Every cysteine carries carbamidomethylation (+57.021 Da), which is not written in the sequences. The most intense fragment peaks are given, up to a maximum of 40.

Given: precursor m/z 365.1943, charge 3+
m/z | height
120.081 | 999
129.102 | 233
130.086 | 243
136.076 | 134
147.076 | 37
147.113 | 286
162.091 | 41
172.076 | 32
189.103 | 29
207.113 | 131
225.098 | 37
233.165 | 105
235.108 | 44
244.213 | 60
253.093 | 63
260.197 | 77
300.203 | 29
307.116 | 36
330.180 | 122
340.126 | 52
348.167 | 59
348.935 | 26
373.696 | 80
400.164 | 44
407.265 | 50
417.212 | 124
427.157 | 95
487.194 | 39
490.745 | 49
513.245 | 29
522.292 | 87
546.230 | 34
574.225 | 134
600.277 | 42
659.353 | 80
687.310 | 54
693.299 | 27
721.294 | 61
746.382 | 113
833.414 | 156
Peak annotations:
147.113	y1+ +K
260.197	y2+ +L
407.265	y3+ +F
522.292	y4+ +D
659.353	y5+ +H
330.180	y5++
746.382	y6+ +S
373.696	y6++
833.414	y7+ +S
417.212	y7++
490.745	y8++ +F
687.310	b6+
129.102	y1-H2O+
130.086	y1-NH3+
233.165	a2+
207.113	int(FS-CO)
225.098	int(SH)
235.108	int(FS)
253.093	int(HD)
340.126	int(SHD)
400.164	int(HDF)
427.157	int(SSHD)
487.194	int(SHDF)
513.245	int(HDFL)
120.081	F immonium
Sequence: IFSSHDFLK (confident)
Mods: none | Formula: C52H76N12O14 | Theoretical neutral mass: 1092.5604 Da | Precursor mass error: +0.6 ppm | Intensity explained: 81% | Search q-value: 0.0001

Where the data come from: The sample under study is from Entamoeba histolytica HM-1:IMSS. Proteins were subjected to digestion with trypsin. Measured on Orbitrap Fusion Lumos.